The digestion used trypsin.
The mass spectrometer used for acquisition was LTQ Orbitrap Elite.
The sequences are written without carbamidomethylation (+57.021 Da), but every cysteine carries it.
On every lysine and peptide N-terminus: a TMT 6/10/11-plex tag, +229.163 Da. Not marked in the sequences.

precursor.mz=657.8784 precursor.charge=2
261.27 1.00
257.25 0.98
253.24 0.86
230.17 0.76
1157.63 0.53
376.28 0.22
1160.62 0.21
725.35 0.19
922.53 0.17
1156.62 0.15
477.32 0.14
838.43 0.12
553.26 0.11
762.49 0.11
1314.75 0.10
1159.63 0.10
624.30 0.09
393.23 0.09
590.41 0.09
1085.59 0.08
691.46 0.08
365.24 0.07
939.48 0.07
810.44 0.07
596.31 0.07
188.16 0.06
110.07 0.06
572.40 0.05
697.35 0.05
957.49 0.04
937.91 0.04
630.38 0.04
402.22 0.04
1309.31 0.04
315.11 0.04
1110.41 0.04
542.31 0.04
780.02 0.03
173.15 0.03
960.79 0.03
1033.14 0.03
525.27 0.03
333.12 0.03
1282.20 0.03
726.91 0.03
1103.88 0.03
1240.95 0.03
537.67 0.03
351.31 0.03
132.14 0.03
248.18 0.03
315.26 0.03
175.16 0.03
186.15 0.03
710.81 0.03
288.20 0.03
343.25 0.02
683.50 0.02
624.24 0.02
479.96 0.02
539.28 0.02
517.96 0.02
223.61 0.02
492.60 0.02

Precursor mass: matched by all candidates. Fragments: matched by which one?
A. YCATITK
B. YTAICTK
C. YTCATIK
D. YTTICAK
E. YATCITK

YCATITK, candidate A.

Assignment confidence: 99%
Labelled peaks:
m/z 230.17: cleaved tag
m/z 376.28: y1
m/z 725.35: b4
m/z 922.53: y6
m/z 477.32: y2
m/z 838.43: b5
m/z 553.26: b2
m/z 762.49: y5
m/z 1314.75: precursor
m/z 624.30: b3
m/z 393.23: b1
m/z 590.41: y3
m/z 691.46: y4
m/z 365.24: a1
m/z 939.48: b6
m/z 810.44: a5
m/z 596.31: a3
m/z 572.40: y3-H2O
m/z 697.35: a4
m/z 315.11: internal CAT-H2O
m/z 525.27: a2
m/z 333.12: internal CAT